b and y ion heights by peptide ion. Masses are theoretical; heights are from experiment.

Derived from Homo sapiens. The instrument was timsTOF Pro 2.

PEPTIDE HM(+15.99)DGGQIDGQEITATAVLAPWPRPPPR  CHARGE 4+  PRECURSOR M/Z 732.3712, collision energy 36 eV
321.619; 470 "b6++"
369.224; 410 "y3"
378.161; 299 "b7++"
435.674; 606 "b8++"
457.150; 341 "b4"
464.185; 538 "b9++"
466.277; 785 "y4"
501.785; 196 "y8++"
514.171; 504 "b5"
528.214; 350 "b10++"
537.304; 623 "y9++"
592.735; 324 "b11++"
593.846; 427 "y10++"
642.230; 999 "b6"
643.380; 487 "y11++"
649.278; 324 "b12++"
678.899; 956 "y12++"
699.801; 427 "b13++"
719.431; 213 "y6"
729.422; 845 "y13++"
755.314; 444 "b7"
764.941; 589 "y14++"
815.465; 521 "y15++"
870.341; 478 "b8"
872.007; 478 "y16++"
927.362; 85 "b9"
936.528; 538 "y17++"
1029.068; 495 "y19++"
1055.421; 401 "b10"
1184.464; 205 "b11"
1297.548; 102 "b12"

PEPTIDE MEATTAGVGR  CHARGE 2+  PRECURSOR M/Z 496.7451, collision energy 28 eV
261.090; 999 "b2"
388.230; 550 "y4"
459.267; 159 "y5"
560.315; 536 "y6"
661.363; 420 "y7"
732.400; 796 "y8"

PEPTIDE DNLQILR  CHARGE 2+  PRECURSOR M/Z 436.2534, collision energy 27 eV
230.077; 353 "b2"
288.203; 367 "y2"
343.161; 380 "b3"
401.287; 510 "y3"
529.346; 999 "y4"
584.304; 374 "b5"
642.430; 748 "y5"

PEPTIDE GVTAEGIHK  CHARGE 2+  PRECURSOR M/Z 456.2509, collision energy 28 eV
284.172; 764 "y2"
397.256; 191 "y3"
454.277; 261 "y4"
583.320; 513 "y5"
654.357; 999 "y6"
755.405; 339 "y7"

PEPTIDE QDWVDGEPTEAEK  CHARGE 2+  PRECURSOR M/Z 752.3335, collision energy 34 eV
244.093; 223 "b2"
276.155; 247 "y2"
347.193; 213 "y3"
430.172; 388 "b3"
476.235; 204 "y4"
529.241; 650 "b4"
577.283; 53 "y5"
644.267; 233 "b5"
674.336; 999 "y6"
701.289; 199 "b6"
803.378; 121 "y7"
830.332; 281 "b7"
860.400; 470 "y8"
975.427; 655 "y9"
1074.495; 213 "y10"
1157.475; 131 "b10"
1260.574; 49 "y11"

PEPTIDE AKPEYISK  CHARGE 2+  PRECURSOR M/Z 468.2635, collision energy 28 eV
234.145; 157 "y2"
297.192; 52 "b3"
347.229; 115 "y3"
510.292; 179 "y4"
589.298; 61 "b5"
639.335; 188 "y5"
702.382; 42 "b6"
736.388; 999 "y6"
789.414; 39 "b7"
864.483; 83 "y7"